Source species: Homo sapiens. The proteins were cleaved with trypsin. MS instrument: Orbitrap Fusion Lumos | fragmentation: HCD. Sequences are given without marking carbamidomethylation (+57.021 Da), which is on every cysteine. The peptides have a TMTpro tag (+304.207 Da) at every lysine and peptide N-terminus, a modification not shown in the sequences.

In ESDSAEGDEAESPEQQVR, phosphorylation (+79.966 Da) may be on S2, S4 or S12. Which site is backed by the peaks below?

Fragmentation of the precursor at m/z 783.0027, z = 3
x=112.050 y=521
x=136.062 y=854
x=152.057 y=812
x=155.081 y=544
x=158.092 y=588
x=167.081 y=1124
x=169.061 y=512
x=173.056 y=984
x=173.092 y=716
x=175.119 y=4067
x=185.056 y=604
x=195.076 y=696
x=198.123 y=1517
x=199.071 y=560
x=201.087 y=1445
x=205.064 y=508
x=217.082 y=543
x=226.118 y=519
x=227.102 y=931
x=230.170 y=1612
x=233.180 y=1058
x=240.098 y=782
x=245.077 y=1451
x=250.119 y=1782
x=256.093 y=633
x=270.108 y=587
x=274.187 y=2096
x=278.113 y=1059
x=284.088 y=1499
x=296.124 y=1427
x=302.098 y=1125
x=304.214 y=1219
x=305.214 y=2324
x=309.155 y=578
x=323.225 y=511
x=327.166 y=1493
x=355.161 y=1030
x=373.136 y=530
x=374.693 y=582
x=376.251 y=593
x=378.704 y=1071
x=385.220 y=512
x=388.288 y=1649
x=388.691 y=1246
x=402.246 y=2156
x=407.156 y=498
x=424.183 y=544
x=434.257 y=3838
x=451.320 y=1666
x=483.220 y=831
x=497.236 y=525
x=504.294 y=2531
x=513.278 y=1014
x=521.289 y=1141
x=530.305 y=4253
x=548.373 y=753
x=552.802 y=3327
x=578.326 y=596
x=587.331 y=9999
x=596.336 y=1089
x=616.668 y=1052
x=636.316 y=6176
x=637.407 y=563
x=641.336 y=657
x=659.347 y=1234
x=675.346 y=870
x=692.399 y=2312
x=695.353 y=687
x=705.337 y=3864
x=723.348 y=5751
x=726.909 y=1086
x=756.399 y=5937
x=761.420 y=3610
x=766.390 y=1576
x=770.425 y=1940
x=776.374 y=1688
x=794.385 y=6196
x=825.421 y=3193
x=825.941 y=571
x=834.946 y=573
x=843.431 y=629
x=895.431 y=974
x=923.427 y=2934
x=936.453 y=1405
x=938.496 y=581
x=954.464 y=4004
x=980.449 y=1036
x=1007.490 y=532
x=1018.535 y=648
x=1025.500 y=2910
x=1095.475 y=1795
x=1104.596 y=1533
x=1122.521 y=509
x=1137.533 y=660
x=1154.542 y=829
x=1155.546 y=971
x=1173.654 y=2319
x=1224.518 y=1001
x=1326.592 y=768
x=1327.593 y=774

Site assignment: S12 (ESDSAEGDEAES(ph)PEQQVR). The site that agrees with b4 at 723.348, b5 at 794.385 and b6 at 923.427 is S12 and not S4. A modification at S12 accounts for b3 at 636.316, b4 at 723.348 and b5 at 794.385, whereas one at S2 does not.

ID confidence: firm, 99%
Peaks accounted for:
158.09	y1-NH3
173.06	int GD
173.09	int AE-CO
175.12	y1
201.09	int AE
217.08	int DE-CO
227.10	int PE
245.08	int DE
274.19	y2
284.09	int EGD-H2O
302.10	int EGD
305.21	intact tag
355.16	int PEQ
373.14	int AEGD
378.70	y6²⁺
385.22	y3-NH3
402.25	y3
434.26	b1
483.22	int PEQQ
513.28	y4-NH3
521.29	b2
530.31	y4
636.32	b3
641.34	y5-H2O
659.35	y5
695.35	a4
705.34	b4-H2O
723.35	b4
756.40	y6
766.39	a5
776.37	b5-H2O
794.39	b5
825.42	y7-H3PO4
895.43	a6
923.43	b6
954.46	y8-H3PO4
980.45	b7
1025.50	y9-H3PO4
1095.48	b8
1154.54	y10-H3PO4
1155.55	y10-H3PO4 13C
1224.52	b9
1326.59	y12-H3PO4
1327.59	y12-H3PO4 13C